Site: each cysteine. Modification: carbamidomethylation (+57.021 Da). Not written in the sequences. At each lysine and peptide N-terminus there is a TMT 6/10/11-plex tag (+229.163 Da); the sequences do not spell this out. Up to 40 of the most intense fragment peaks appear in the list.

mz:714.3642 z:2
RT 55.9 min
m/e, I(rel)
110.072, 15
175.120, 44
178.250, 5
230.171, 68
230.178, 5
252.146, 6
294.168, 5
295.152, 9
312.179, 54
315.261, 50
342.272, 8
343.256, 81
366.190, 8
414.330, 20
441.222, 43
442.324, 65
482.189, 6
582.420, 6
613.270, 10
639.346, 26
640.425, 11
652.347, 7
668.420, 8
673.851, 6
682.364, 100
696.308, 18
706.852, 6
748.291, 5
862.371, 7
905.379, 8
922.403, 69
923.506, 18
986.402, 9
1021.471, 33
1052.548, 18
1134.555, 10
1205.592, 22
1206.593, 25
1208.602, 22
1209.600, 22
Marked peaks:
y1 +R	175.120
y2 +H	312.179
y3 +E	441.222
y5 +GD	613.270
y8 +PEM[+15.9949]	986.402
b1 +I	343.256
b2 +V	442.324
b4 +PE	668.420
y2-H2O	294.168
y2-NH3	295.152
y6-CH4SO	696.308
y8-CH4SO	922.403
y9-CH4SO	1021.471
b7-CH4SO	923.506
b8-CH4SO	1052.548
a1	315.261
a2	414.330
a4	640.425
precursor-CH4SO^2	682.364
H immonium	110.072
cleaved tag	230.171
Best match: IVPEM[+15.9949]GDEHR
Assignment confidence: firm, 99%
Modifications: oxidation on M5
Error: +4.3 ppm
Intensity explained: 78%
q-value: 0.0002
From protein: Type I-B CRISPR-associated protein Cas8b/Csh1 (Dhaf_3939, B8FSG5)
Organism: Desulfitobacterium hafniense
Order taken from the database: P3-E4, G6-D7

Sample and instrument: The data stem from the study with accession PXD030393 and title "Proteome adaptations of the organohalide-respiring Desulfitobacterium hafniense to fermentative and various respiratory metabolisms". Taxon: Desulfitobacterium hafniense DCB-2. Sample details: strain: DCB-2; material: cells; extract: OFF-Gel peptide fraction; fraction: 02. The sample was digested using trypsin. Tandem mass spectra were obtained on Orbitrap Fusion Lumos by means of HCD fragmentation.